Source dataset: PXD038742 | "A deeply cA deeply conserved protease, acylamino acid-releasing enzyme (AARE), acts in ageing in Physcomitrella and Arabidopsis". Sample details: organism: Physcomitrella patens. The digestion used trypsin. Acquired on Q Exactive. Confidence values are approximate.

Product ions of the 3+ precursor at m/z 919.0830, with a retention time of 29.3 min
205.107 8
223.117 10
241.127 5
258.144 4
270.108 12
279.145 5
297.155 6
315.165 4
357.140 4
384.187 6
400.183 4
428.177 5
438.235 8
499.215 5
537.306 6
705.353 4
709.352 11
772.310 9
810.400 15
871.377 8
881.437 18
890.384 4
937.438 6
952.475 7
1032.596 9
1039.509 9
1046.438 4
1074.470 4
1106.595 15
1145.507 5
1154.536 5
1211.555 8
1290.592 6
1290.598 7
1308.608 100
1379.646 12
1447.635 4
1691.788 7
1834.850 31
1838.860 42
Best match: SSQPSSSASASSPSGAAPGDSAATGDVYQK
Certainty: 90%
Other contenders: none
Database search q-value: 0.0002; Precursor neutral mass: 2754.227 Da; Stretches of unproven order: S1-P4, S5-A10, P13-A16, G25-D26, Y28-K30
Matched peaks: 1308.61 y13, 881.44 y8, 810.40 y7, 270.11 internal PGD, 1379.65 y14, 709.35 y6, 1039.51 y10, 1211.56 y12, 438.24 y3, 1691.79 y18, 1290.60 y13-18, 952.48 y9, 537.31 y4, 384.19 internal PSGAA, 297.16 internal GAAP, 499.22 internal PGDSAA, 1154.54 y11, 428.18 internal PGDSA, 400.18 b4, 1046.44 b12-18, 1447.64 b17, 890.38 b10, 258.14 y2-17, 357.14 internal PGDS